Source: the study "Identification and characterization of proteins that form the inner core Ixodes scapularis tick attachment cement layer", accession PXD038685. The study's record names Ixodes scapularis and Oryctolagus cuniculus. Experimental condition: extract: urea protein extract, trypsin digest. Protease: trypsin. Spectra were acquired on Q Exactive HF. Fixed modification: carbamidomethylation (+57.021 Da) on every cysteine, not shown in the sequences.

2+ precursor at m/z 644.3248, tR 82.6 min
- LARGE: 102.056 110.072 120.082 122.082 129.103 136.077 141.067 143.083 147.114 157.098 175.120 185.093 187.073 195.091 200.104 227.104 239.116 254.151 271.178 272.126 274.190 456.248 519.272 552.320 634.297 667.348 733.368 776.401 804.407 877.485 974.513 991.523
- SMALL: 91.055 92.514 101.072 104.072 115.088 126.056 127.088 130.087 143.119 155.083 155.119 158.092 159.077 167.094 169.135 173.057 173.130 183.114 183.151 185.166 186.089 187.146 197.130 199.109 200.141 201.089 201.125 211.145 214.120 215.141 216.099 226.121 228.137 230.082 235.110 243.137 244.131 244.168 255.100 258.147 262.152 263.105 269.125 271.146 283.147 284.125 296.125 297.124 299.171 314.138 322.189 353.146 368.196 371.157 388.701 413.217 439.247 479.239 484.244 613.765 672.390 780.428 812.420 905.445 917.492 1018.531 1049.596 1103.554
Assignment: SPEGIAVDWASR (0.99)
Formula: C56H86N16O19
Calculated mass: 1286.6255 Da
Mass error: +7.4 ppm
Share of listed intensity explained: 24%
Bond coverage: 9 of 11
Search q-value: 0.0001
Precursor neutral mass: 1286.635 Da
Order not fixed by the main ion series: S1-P2, W9-A10
What each peak is: {"imm E": 102.056, "a2": 157.098, "y1-NH3": 158.092, "y1": 175.120, "b2": 185.093, "y2": 262.152, "internal PEG": 284.125, "b3-H2O": 296.125, "b3": 314.138, "b4-H2O": 353.146, "b4": 371.157, "a5": 456.248, "b5": 484.244, "y4": 519.272, "y5": 634.297, "y6": 733.368, "y7": 804.407, "y8": 917.492, "y9": 974.513, "y10": 1103.554}